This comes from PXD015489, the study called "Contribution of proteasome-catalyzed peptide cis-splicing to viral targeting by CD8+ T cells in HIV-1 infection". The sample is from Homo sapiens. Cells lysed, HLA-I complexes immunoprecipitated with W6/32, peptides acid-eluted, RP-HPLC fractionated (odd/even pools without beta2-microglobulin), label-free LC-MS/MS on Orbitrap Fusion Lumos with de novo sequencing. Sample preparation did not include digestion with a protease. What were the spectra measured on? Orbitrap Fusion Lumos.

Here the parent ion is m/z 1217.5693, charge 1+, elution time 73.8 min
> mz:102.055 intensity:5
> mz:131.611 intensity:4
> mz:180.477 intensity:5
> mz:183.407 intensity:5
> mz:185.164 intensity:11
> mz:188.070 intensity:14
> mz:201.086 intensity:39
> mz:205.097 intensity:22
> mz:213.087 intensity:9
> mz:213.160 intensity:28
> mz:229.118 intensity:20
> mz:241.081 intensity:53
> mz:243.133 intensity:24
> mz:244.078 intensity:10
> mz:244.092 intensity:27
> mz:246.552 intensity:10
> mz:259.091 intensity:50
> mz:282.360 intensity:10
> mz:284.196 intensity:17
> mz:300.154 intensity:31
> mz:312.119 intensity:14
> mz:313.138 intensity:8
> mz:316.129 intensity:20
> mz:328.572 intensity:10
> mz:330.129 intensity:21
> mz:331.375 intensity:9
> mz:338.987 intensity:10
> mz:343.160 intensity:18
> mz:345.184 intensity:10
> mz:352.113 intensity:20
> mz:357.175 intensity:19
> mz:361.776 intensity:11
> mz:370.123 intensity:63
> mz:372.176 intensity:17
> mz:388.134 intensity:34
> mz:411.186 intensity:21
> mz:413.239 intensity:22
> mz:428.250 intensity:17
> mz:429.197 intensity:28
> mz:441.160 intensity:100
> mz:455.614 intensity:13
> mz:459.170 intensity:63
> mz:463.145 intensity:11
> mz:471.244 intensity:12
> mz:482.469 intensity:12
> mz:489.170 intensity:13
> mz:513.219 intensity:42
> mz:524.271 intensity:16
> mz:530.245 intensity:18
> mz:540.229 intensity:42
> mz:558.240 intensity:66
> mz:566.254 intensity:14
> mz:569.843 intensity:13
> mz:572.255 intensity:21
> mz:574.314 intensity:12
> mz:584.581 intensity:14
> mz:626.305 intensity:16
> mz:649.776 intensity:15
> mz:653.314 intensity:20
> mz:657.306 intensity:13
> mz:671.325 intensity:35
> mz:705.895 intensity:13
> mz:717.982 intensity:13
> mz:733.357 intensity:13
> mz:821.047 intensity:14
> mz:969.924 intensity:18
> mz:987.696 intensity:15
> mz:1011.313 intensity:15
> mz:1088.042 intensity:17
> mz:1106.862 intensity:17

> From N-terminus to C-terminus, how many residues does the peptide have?
11 residues long.

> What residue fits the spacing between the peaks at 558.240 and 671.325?
It works out to 113.085, which fits leucine or isoleucine (L/I) (residue mass 113.084).

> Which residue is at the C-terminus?
Tryptophan, symbol W.

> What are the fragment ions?
y1 205.097, b2 259.091, b3 388.134, b4 459.170, b5 558.240, b6 671.325, y2-H2O 316.129, b5-H2O 540.229, b6-H2O 653.314, a1 102.055, a5 530.245, GGE internal 244.092, AVL internal 284.196, EAV internal 300.154, EEA-H2O internal 312.119, EEA internal 330.129, VGGE internal 343.160, EAVL internal 413.239, EEAV internal 429.197

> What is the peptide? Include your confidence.
EEEAVLVGGEW
Confidence: almost certain

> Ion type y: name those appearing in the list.
y1.

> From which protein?
Cell cycle and apoptosis regulator protein 2 (CCAR2, Q8N163), residues 354 to 364.

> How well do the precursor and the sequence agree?
The m/z should be 1217.5685 in theory, so the error is +0.7 ppm.